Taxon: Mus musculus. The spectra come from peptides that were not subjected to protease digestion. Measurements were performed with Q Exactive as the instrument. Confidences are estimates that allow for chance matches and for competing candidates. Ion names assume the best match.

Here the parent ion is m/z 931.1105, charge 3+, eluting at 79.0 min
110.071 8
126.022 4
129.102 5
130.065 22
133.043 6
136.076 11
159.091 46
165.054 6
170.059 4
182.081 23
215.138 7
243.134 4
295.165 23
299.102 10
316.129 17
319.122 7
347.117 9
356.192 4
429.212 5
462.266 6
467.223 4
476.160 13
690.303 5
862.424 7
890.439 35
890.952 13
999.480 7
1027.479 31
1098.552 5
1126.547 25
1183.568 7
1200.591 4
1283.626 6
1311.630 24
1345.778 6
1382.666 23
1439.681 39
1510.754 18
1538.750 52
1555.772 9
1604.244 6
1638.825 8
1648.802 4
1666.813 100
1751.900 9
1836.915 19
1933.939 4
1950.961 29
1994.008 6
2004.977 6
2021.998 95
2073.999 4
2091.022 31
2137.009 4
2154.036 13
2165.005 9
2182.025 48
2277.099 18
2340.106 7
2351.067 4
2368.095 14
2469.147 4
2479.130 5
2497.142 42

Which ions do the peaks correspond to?
1666.813 b15, 2021.998 b19, 1538.750 b14, 2182.025 b20, 159.091 W immonium, 2497.142 b22, 1439.681 b13, 1027.479 b8, 1950.961 b18, 1126.547 b9, 1311.630 b11, 1382.666 b12, 182.081 y1, 295.165 y2, 1836.915 b17, 1510.754 a14, 316.129 internal-WE, 2368.095 b21, 2154.036 a20, 476.160 internal-C[Carbamidomethyl]WE, 136.076 Y immonium, 2165.005 b20-17, 347.117 internal-C[Carbamidomethyl]W, 1638.825 a15, 110.071 H immonium, 2340.106 a21, 1183.568 b10, 319.122 internal-C[Carbamidomethyl]W-28, 215.138 internal-EL-28, 999.480 y18-17^2+, 133.043 C(cam) immonium, 2004.977 b19-17, 1283.626 a11, 1994.008 a19, 2479.130 b22-18, 1098.552 a9, 429.212 internal-WEL, 690.303 b5, 356.192 internal-VGQA, 243.134 internal-EL, 1648.802 b15-18, 1933.939 b18-17, 2469.147 a22, 2351.067 b21-17

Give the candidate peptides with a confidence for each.
MREC[Carbamidomethyl]ISIHVGQAGVQIGNAC[Carbamidomethyl]WELY
Assignment confidence: near certain, 99%